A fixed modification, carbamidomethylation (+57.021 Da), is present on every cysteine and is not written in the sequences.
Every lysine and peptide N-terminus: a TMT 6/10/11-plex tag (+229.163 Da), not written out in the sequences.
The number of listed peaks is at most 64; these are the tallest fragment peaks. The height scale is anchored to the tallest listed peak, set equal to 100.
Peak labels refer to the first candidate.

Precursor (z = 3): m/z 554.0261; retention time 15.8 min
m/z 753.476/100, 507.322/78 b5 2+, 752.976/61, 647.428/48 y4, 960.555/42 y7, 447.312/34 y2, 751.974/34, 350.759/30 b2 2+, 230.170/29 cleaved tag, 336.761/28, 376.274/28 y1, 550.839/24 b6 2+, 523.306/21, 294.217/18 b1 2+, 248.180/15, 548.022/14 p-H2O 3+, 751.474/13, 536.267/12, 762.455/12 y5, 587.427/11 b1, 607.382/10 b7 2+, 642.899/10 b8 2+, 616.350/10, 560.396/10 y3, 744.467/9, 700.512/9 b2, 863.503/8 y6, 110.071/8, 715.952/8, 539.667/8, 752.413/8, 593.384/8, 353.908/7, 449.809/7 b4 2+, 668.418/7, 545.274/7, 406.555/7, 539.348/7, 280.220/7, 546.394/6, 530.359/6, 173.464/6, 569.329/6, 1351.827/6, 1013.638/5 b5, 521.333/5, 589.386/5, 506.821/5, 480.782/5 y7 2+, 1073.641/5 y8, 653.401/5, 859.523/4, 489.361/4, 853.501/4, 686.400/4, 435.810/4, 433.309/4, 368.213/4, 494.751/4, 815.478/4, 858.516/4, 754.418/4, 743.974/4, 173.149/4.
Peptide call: KIPTDSIAK, 99%
Precursor mass error: +1.5 ppm | Intensity explained: 48% | Cleavages seen: 8 of 8 | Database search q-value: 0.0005 | Protein match: Serine/threonine-protein kinase-like protein (CTHT_0055480, G0SC09) | Location: 52-60 | Neutral mass: 1659.056 Da

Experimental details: The sample is from Thermochaetoides thermophila. Mycelium ground in liquid nitrogen, phenol extraction, trypsin digestion, TMT-10plex labelling, high-pH reversed-phase fractionation; HILIC glycopeptide enrichment with PNGase F deglycosylation; nanoLC-MS/MS data-dependent acquisition on Orbitrap. Conditions of this sample: strain: CGMCC 3.17990; material: mycelium; medium: CCM medium; time: 3 days growth; temperature: 30, 50 and 55 °C mixed in one TMT set; fraction: 16. Proteins were proteolysed with trypsin. Fragmentation was carried out by HCD, with Q Exactive Plus as the instrument.